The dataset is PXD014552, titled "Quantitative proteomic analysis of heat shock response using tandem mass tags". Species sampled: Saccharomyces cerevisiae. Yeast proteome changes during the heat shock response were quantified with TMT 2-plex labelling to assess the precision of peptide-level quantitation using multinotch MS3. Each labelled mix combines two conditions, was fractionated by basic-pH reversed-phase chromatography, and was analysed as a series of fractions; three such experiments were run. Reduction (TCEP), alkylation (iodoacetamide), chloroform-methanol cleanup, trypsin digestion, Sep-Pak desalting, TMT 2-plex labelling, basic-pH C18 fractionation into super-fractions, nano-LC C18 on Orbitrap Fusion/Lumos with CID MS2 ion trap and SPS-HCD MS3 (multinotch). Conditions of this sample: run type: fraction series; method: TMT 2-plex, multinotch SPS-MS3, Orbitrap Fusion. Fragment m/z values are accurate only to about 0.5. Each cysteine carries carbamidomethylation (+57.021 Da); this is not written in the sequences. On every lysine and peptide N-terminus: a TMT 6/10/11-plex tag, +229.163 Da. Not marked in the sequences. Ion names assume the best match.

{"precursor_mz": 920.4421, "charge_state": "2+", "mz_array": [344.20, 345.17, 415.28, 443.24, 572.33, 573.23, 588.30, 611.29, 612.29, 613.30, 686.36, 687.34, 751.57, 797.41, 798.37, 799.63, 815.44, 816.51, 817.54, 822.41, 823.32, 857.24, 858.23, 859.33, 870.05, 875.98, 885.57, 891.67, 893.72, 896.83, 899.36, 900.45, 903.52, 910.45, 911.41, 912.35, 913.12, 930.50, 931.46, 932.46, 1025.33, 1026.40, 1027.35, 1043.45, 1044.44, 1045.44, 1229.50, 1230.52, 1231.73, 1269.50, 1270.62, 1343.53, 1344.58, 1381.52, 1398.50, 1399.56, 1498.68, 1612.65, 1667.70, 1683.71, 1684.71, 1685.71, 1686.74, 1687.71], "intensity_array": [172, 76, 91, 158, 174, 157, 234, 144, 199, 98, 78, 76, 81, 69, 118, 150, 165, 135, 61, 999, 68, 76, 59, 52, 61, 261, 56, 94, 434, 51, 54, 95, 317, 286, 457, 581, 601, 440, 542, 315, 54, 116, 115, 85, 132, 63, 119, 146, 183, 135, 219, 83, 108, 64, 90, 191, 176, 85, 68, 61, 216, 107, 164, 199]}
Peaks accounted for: 911.41 precursor-H2O^2, 930.50 b6, 910.45 y7, 572.33 b3, 344.20 b1, 815.44 b5, 443.24 b2, 611.29 y4, 1229.50 b9, 798.37 b5-NH3, 415.28 a2, 1043.45 b7, 686.36 b4
Proposed sequence: NVENEDIGELCYR (prob. 99%)
Modifications: only the fixed ones | Molecular formula: C74[13C]4H123N20[15N]O28S | Mass error: +1.3 ppm | Bond coverage: 8 of 12 | Taxon: Saccharomyces cerevisiae | Residues whose order the peaks leave open: G8-E9, L10-R13